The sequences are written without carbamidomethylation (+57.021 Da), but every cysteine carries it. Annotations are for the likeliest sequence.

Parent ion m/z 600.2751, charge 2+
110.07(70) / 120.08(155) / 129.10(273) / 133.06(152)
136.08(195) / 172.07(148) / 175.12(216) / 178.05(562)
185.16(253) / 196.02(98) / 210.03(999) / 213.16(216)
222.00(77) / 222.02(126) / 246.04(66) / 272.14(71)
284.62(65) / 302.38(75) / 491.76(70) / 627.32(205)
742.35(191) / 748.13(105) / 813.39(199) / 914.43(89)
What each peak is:
* 175.12 = y1 +R
* 627.32 = y5
* 742.35 = y6 +D
* 813.39 = y7 +A
* 914.43 = y8 +T
* 172.07 = b2 +NG
* 120.08 = Imm-F
* 136.08 = Imm-Y
Suggested sequence: NGNTADAAYFR (prob. 0.99)
Mods: none
Calculated monoisotopic mass: 1198.5367 Da
Matched intensity: 30%
Cleavages seen: 6 of 10
Precursor neutral mass: 1198.536 Da
Residues the ladder does not order: N1-G2, A7-F10

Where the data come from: The proteins had been digested by trypsin. Instrument for these spectra: Orbitrap Fusion. The peak lists were processed by MaxQuant, which moves fragments of known charge to their 1+ m/z.